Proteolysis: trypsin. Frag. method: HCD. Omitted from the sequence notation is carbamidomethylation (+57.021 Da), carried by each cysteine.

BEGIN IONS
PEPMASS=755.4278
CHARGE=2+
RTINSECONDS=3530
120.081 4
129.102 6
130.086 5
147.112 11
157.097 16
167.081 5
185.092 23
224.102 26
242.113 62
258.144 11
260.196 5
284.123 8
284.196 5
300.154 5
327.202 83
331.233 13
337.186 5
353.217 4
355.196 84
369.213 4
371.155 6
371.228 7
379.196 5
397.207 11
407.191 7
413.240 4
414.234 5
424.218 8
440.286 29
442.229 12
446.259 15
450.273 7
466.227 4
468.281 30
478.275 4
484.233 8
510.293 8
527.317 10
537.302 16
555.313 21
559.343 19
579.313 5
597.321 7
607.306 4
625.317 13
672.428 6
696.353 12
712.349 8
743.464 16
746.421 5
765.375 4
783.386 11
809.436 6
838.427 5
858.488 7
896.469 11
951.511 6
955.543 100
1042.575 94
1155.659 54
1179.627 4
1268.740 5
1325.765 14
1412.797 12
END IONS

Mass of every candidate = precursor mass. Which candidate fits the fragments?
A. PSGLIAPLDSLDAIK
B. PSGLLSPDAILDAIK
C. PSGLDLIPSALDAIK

PSGLLSPDAILDAIK, labeled B.

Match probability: 0.99
Peaks accounted for: y9 = 955.543, y10 = 1042.575, b4 = 355.196, a4 = 327.202, b3 = 242.113, y11 = 1155.659, b5 = 468.281, a5 = 440.286, b3-H2O = 224.102, b2 = 185.092, b6 = 555.313, y5 = 559.343, a2 = 157.097, y7 = 743.464, b6-H2O = 537.302, y4 = 446.259, y13 = 1325.765, int. PDAILD = 625.317, y3 = 331.233, y14 = 1412.797, int. PDAI = 397.207, y1 = 147.112, int. SGL = 258.144, a6 = 527.317, int. PDAIL = 510.293, int. PDA = 284.123, int. SGLL = 371.228, y8 = 858.488, b5-H2O = 450.273, y1-H2O = 129.102, y6 = 672.428, int. SPDA = 371.155, b10 = 951.511, y2 = 260.196, y1-NH3 = 130.086, int. DAI = 300.154, b4-H2O = 337.186, b9 = 838.427, b2-H2O = 167.081, y12 = 1268.740, int. GLL = 284.196, precursor-H2O 2+ = 746.421, y9 2+ = 478.275, int. DAIL = 413.240, b12 = 1179.627